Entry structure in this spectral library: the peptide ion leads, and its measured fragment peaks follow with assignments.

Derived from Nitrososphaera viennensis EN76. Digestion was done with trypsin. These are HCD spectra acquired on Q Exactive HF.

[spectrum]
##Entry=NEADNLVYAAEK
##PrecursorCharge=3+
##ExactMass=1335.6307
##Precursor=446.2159
m/z,rel_int [%],ion
120.080,5,
129.102,21,y1-18
130.086,11,y1-17
136.075,40,Imm-Y
138.091,3,
141.102,15,
147.112,24,y1
166.113,6,
169.096,12,
173.091,5,int(EA-28)
175.119,7,
183.055,29,
185.055,3,
201.087,6,int(EA)
207.112,12,int(YA-28)
216.097,9,a2
226.081,5,b2-18
228.134,4,int(NL)
230.076,4,int(DN)
230.113,4,
235.107,21,int(YA)
235.144,4,int(VY-28)
240.134,8,
244.092,25,b2
258.144,16,y2-18
263.139,3,int(VY)
276.154,18,y2
291.149,8,y5^2+
296.088,6,
301.114,9,int(ADN)
306.144,16,int(YAA)
315.129,11,b3
334.175,4,int(VYA)
334.639,5,
337.152,4,
347.165,3,
347.191,31,y3
350.141,4,
364.655,3,
407.192,4,
412.145,4,b4-18
414.195,4,int(ADNL)
418.228,33,y4
430.156,11,b4
435.187,7,int(YAAE)
437.179,4,
455.188,4,
510.144,5,
526.186,4,b5-18
527.171,6,b5-17
544.198,25,b5
581.291,100,y5
592.282,6,
612.261,5,
622.245,4,
623.231,7,
629.289,7,a6
640.257,15,b6-17
653.325,7,
657.282,33,b6
680.359,24,y6
709.332,9,
724.360,22,
795.397,23,
P(correct): 99%

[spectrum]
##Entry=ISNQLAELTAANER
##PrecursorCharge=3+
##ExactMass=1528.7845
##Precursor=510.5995
m/z,rel_int [%],ion
133.060,5,
138.091,7,
145.096,12,int(TA-28)
157.133,5,int(LA-28)
159.091,13,
173.091,11,int(TA)
173.128,11,a2
175.118,21,y1
185.128,5,int(LA)
187.143,6,int(LT-28)
188.070,6,
197.128,8,int(LT-18)
201.086,10,int(AE)
201.123,11,b2
205.096,5,
213.086,6,
215.138,9,int(LT)
226.082,5,
243.108,13,int(NQ)
314.172,8,int(LAE)
330.140,16,int(SNQ)
331.165,9,y6^2+
332.193,6,
342.155,8,
356.191,7,int(NQL)
394.687,11,
395.684,5,
401.176,8,y3-17
404.689,9,
408.684,12,
415.224,5,
417.689,14,
418.203,21,y3
426.198,5,b4-17
443.223,26,b4
462.201,5,
474.718,8,
476.757,7,
478.742,4,y9-18^2+
489.240,79,y4
497.232,5,
514.260,8,
556.310,15,b5
560.276,96,y5
579.271,8,
610.314,7,b6-17
626.276,4,
627.344,11,b6
643.306,13,
661.324,100,y6
679.302,9,
721.346,6,
738.377,4,b7-18
739.360,10,b7-17
756.388,34,b7
774.407,26,y7
816.359,4,
834.370,6,
885.439,10,y8-18
903.448,15,y8
923.395,7,
956.474,15,y9-18
974.486,9,y9
1069.562,5,y10-18
P(correct): 99%

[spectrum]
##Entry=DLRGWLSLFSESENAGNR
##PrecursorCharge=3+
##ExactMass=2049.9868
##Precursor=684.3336
m/z,rel_int [%],ion
120.080,100,Imm-F
130.065,6,
136.075,5,
138.091,4,
159.091,4,Imm-W
173.128,5,
175.118,10,y1
185.164,3,
189.086,9,int(SE-28)
199.071,9,int(SE-18)
201.123,9,a2
207.112,3,int(FS-28)
217.082,17,int(SE)
217.094,4,int(FS-18)
233.164,4,
235.107,5,int(FS)
286.102,4,
330.180,5,
346.182,13,y3
385.218,3,b3
387.151,4,
414.721,6,b7^2+
417.220,19,y4
448.260,4,
456.330,3,
457.265,4,
471.265,4,b8^2+
513.293,3,int(LRGW)
530.800,4,
531.261,28,y5
555.744,3,y10^2+
558.628,3,
559.296,3,
560.318,4,
628.315,6,b5
643.283,3,y6-17
660.303,22,y6
697.338,7,
713.405,11,a6
729.329,6,y7-18
730.313,4,y7-17
741.403,20,b6
747.335,63,y7
800.441,6,a7
810.422,31,b7-18
828.432,27,b7
858.370,6,y8-18
876.376,27,y8
913.522,26,a8
923.504,3,b8-18
941.516,58,b8
945.399,6,y9-18
946.389,11,y9-17
963.409,54,y9
1060.587,5,a9
1088.587,20,b9
1092.473,4,y10-18
1093.459,5,y10-17
1094.460,6,y10-17 isotope
1110.479,23,y10
1158.604,5,
1175.611,5,b10
1304.656,6,b11
1780.701,4,
P(correct): 99%

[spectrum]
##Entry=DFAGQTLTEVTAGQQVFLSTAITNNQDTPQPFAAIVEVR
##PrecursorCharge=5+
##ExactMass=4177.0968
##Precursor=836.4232
m/z,rel_int [%],ion
120.080,38,Imm-F
129.066,5,int(AG)
138.091,5,
175.118,11,y1
186.087,6,int(GQ)
198.123,6,int(PQ-28)
217.133,14,int(PF-28)
226.118,41,int(PQ)
235.107,42,a2
245.127,8,int(PF)
256.144,5,
257.124,8,int(QQ)
263.102,26,b2
274.187,13,y2
284.139,8,
314.145,5,int(GQQ)
316.165,6,int(PFA)
334.139,12,b3
358.172,5,int(AGQT)
387.200,5,int(PFAA)
403.229,10,y3
501.291,29,y9^2+
519.217,6,b5
532.279,4,
549.279,8,
566.301,12,
573.223,6,
573.276,5,
585.297,5,
608.793,5,
613.846,16,y11^2+
615.382,18,y5
620.265,7,b6
674.272,5,
686.417,27,y6
715.339,6,b7-18
733.350,7,b7
749.395,15,
757.455,31,y7
768.437,7,
774.367,5,
815.396,7,
816.387,6,b8-18
823.903,5,
834.398,6,b8
848.465,8,
904.524,11,y8
914.464,5,
945.424,8,b9-18
963.437,11,b9
1001.575,100,y9
1034.540,5,
1040.992,4,
1044.497,5,b10-18
1062.508,12,b10
1129.637,5,y10
1131.594,13,
1145.543,5,b11-18
1163.552,4,b11
1226.687,37,y11
1229.606,5,
1327.739,6,y12
1376.687,7,
1442.761,6,y13
P(correct): 99%

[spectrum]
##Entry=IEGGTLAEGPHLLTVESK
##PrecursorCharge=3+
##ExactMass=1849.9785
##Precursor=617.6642
m/z,rel_int [%],ion
129.065,11,
129.102,13,y1-18
130.086,5,y1-17
147.112,11,y1
171.112,4,
175.118,4,
187.143,7,
197.128,4,
198.087,4,int(GGT-18)
203.081,4,
212.102,4,
215.138,89,a2
216.097,11,int(GGT)
234.144,34,y2
240.097,16,int(AEG-18)
243.133,47,b2
258.107,9,int(AEG)
283.176,6,
284.195,6,
311.171,6,
325.185,6,
327.128,9,
329.181,5,int(GGTL)
345.140,4,int(EGGT)
345.176,7,y3-18
353.181,4,
363.186,9,y3
382.208,4,
410.202,5,
422.202,5,
440.212,6,b5-18
462.253,5,y4
511.251,7,
538.229,8,
540.805,9,y10^2+
554.215,7,
563.300,9,y5
596.320,4,y11-18^2+
605.324,7,y11^2+
640.844,24,y12^2+
658.825,4,
676.383,10,y6
697.385,13,y13^2+
747.908,7,y14^2+
776.421,8,y15^2+
789.468,7,y7
795.924,9,y16-18^2+
796.426,9,y16-18^2+ isotope
804.930,100,y16^2+
847.465,5,
860.445,16,y17-18^2+
869.451,37,y17^2+
933.477,5,
1023.580,17,y9
1046.558,6,
1047.542,6,
1075.452,4,
1080.600,29,y10
1107.430,4,
1191.631,4,y11-18
1209.639,21,y11
1246.675,5,
1280.680,22,y12
1375.726,9,
P(correct): 99%